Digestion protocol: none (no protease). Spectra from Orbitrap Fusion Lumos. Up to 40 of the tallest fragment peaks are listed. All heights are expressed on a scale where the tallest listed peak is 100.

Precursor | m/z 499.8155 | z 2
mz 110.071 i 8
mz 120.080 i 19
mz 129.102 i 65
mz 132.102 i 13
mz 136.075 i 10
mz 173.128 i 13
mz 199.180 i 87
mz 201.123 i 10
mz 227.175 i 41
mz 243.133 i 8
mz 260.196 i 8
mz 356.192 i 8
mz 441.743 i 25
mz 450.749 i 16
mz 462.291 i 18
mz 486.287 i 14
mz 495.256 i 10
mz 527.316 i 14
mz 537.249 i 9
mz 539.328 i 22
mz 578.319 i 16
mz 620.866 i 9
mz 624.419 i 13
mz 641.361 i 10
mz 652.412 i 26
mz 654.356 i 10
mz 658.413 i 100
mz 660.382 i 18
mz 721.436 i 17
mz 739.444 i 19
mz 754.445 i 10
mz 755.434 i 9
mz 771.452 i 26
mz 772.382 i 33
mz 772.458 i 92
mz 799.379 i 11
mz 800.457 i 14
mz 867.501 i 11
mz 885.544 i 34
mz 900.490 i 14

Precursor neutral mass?
A neutral mass of 997.616 Da follows from (m/z − 1.00728) × 2.

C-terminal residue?
Leucine or isoleucine, L/I.

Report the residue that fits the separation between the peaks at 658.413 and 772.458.
The gap equals 114.045 and corresponds to asparagine (N), which has a residue mass of 114.043.

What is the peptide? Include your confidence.
ILNPVTTKL
Estimated confidence: 0.99

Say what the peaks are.
658.41 [y6] | 772.46 [y7] | 199.18 [a2] | 227.18 [b2] | 885.54 [y8] | 739.44 [b7] | 462.29 [y4] | 721.44 [b7-H2O] | 527.32 [internal PVTTK] | 132.10 [y1] | 173.13 [internal VT-CO] | 201.12 [internal VT] | 754.45 [y7-H2O] | 755.43 [y7-NH3] | 260.20 [y2]

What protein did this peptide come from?
RNA exonuclease 5 (REXO5, Q96IC2, Homo sapiens), residues 282 to 290.